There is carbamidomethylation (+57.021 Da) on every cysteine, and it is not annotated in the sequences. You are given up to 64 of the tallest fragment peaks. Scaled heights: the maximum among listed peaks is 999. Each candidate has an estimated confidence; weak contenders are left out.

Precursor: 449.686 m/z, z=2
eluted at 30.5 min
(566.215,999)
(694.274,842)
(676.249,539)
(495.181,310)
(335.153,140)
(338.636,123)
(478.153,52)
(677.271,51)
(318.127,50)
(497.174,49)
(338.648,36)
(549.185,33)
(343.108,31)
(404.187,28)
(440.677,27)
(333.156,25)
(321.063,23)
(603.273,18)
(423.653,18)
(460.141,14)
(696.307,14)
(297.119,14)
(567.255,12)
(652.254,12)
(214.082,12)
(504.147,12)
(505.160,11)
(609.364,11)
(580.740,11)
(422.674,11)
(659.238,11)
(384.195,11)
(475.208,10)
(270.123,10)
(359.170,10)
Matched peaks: 318.127 -> y2-NH3, 333.156 -> b3, 335.153 -> y2, 404.187 -> b4, 440.677 -> precursor-H2O 2+, 478.153 -> y3-NH3, 495.181 -> y3, 549.185 -> y4-NH3, 566.215 -> y4, 694.274 -> y5
Proposed peptides:
* GFQACCR	95%
Chemical formula: C35H55N13O11S2; Calculated mass: 897.3585 Da; Share of listed intensity explained: 70%; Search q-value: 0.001; Protein: Myosin-9 (Myh9, Q8VDD5); Location: 785-791; Taxon: Mus musculus; Specificity: one end was not made by the enzyme; Residues whose order the peaks leave open: G1-F2, C6-R7

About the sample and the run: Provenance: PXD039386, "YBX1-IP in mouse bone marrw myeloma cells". Organism: Mus musculus. Sample details: material: bone marrow myeloma cells; treatment: immunoprecipitation with anti-YBX1 antibody; extract: YBX1 immunoprecipitate, in-gel trypsin digest. For digestion, trypsin was used. How were the spectra acquired? On Q Exactive HF, using CID.